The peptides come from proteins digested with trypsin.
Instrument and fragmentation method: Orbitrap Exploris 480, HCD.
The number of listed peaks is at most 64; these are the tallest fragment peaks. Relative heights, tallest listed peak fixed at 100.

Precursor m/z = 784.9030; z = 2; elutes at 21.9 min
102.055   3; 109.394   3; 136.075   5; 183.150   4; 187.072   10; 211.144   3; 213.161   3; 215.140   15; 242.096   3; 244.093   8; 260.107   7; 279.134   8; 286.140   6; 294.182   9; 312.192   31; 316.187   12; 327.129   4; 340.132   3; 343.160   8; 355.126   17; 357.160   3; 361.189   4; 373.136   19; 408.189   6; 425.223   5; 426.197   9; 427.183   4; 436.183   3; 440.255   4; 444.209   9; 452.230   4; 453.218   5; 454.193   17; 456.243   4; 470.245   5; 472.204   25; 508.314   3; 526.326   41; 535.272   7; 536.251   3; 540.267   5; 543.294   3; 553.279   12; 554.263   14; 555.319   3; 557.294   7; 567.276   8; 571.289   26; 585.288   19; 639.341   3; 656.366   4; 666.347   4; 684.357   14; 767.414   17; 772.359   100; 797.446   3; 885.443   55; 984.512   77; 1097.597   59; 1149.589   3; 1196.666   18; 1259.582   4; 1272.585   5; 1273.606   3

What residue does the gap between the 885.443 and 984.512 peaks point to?
With a residue mass of 99.068, valine (V) matches the gap of 99.069.

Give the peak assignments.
{"y7": 772.359, "y8 +I": 885.443, "y9 +V": 984.512, "y10 +I": 1097.597, "y11 +V": 1196.666, "b2 +EG": 187.072, "b3 +G": 244.093, "b4 +E": 373.136, "b5 +V": 472.204, "b6 +I": 585.288, "b7 +V": 684.357, "b8 +I": 797.446, "b4-H2O": 355.126, "b5-H2O": 454.193, "b6-H2O": 567.276, "b7-H2O": 666.347, "a1": 102.055, "a5": 444.209, "a6": 557.294, "a7": 656.366, "IP-CO internal": 183.150, "IP internal": 211.144, "VI internal": 213.161, "GEV internal": 286.140, "GGEV internal": 343.160}

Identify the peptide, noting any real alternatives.
EGGEVIVIPNAEGER (confidence 0.99)

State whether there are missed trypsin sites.
Count: 0.

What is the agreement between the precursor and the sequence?
Against the calculated m/z of 784.8994, the error is +4.6 ppm.

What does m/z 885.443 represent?
The peak at m/z 885.443 comes from y8, that is, the last 8 residues (IPNAEGER), charge 1+.

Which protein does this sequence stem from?
Chaperone protein DnaK (dnaK, A0A1M4T166, Desulfofundulus australicus), residues 20 to 34; the same sequence is also encoded elsewhere (other genes: 1).